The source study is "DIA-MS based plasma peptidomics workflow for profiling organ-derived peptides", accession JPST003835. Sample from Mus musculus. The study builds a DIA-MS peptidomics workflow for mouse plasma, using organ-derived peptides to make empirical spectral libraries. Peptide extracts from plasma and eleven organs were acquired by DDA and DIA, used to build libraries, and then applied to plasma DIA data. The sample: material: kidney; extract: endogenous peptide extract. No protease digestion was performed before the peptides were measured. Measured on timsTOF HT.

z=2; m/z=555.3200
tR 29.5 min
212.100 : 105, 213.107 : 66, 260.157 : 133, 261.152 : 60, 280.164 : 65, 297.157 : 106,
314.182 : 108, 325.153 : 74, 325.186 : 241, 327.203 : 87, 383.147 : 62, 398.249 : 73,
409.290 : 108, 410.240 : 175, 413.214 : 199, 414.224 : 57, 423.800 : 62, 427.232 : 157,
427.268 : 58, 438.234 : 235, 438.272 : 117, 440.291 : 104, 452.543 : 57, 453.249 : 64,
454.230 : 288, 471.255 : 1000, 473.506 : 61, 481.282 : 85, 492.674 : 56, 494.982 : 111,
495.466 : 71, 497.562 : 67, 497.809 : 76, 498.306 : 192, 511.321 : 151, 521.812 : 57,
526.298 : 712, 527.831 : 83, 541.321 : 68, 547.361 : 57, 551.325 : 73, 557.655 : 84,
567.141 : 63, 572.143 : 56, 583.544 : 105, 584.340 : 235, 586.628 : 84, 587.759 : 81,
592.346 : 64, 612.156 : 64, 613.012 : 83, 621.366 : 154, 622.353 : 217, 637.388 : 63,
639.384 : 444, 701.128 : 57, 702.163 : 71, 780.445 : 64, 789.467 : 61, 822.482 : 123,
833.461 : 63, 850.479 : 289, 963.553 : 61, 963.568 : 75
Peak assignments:
260.157,y(2)
325.186,int LPN
327.203,int GGVL
427.232,b(5)
438.272,int LPNI
453.249,y(4)-H2O
454.230,y(4)-NH3
471.255,y(4)
498.306,a(6)
526.298,b(6)
584.340,y(5)
621.366,b(7)-H2O
622.353,b(7)-NH3
639.384,b(7)
822.482,a(9)
833.461,b(9)-NH3
850.479,b(9)
963.568,b(10)
Rank 1: IAQGGVLPNIQ, near certain, 99%
Formula: C49H84N14O15 | Calculated mass: 1108.6241 Da | Error: +1.3 ppm | Matched intensity: 54% | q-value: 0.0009 | Neutral mass: 1108.625 Da